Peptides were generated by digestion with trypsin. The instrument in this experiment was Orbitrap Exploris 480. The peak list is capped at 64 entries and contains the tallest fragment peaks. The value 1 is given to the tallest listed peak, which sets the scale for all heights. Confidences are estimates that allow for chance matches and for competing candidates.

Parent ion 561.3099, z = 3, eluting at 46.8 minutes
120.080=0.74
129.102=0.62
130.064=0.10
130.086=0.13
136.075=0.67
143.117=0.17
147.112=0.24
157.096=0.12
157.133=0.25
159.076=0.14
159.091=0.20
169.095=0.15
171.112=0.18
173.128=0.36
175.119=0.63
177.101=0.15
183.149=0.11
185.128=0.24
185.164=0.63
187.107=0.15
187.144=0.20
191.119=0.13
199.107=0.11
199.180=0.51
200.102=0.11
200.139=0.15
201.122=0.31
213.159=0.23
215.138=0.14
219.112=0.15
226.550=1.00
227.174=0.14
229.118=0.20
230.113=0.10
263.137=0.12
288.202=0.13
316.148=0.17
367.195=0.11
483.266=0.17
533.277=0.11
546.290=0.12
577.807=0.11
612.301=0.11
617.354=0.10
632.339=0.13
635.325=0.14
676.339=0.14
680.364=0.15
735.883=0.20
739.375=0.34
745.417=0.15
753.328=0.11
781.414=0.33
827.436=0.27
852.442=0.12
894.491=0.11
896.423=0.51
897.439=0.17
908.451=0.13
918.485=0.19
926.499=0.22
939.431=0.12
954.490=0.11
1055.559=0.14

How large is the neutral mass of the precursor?
1680.908 Da, where the mass equals 3 times (m/z − 1.00728).

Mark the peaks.
175.119 [y1], 185.164 [a2], 213.159 [b2], 483.266 [y4], 577.807 [y10^2], 612.301 [y5], 635.325 [y11^2], 827.436 [y7], 926.499 [y8], 1055.559 [y9]

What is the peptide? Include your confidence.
{"VISLDVEVSKEPNPR": "99%"}

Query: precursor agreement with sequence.
From the calculated m/z, 561.3088, an error of +1.9 ppm follows.

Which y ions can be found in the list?
y1, y4, y5, y7, y8, y9, y10 and y11.

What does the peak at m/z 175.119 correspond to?
m/z 175.119 is y1: the last residue (R), charge 1+.

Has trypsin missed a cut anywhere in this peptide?
1 left uncut: after K10.